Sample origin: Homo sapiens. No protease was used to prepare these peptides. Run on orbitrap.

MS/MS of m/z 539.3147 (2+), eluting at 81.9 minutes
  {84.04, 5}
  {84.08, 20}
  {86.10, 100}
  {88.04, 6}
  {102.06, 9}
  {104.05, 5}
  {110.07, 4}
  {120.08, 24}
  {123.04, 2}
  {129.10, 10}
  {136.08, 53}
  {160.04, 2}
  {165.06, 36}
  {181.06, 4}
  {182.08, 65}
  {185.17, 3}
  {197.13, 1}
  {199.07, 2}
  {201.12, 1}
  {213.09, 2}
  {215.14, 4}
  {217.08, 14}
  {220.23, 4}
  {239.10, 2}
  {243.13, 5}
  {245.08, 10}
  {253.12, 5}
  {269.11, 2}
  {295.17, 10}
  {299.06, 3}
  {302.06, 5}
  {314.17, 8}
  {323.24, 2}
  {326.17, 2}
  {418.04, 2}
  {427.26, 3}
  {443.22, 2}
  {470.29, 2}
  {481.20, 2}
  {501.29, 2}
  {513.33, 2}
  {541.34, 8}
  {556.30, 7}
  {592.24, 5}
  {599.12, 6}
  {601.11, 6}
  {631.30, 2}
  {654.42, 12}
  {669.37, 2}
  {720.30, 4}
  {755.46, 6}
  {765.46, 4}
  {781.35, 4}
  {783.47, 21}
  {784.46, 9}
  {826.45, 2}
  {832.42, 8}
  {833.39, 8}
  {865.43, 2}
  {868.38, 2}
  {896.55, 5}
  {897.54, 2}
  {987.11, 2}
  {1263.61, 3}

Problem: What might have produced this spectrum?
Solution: KVLEALELY (0.99)

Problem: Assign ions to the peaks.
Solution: {"84.04": "E-H2O immonium", "84.08": "K-NH3 immonium", "86.10": "L/I immonium", "102.06": "E immonium", "136.08": "Y immonium", "182.08": "y1", "215.14": "int LE-CO", "243.13": "int LE", "295.17": "y2", "314.17": "int LEA", "323.24": "b3-H2O", "427.26": "int LEAL", "443.22": "int EALE", "470.29": "b4", "541.34": "b5", "654.42": "b6", "765.46": "b7-H2O", "783.47": "b7", "896.55": "b8"}

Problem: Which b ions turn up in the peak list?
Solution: b4, b5, b6, b7 and b8.

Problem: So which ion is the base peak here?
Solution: Identity of m/z 86.10: L/I immonium - the immonium ion of leucine or isoleucine.

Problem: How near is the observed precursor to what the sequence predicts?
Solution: The error is +2.9 ppm relative to the theoretical m/z of 539.3132.

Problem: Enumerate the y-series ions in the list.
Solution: y1 and y2.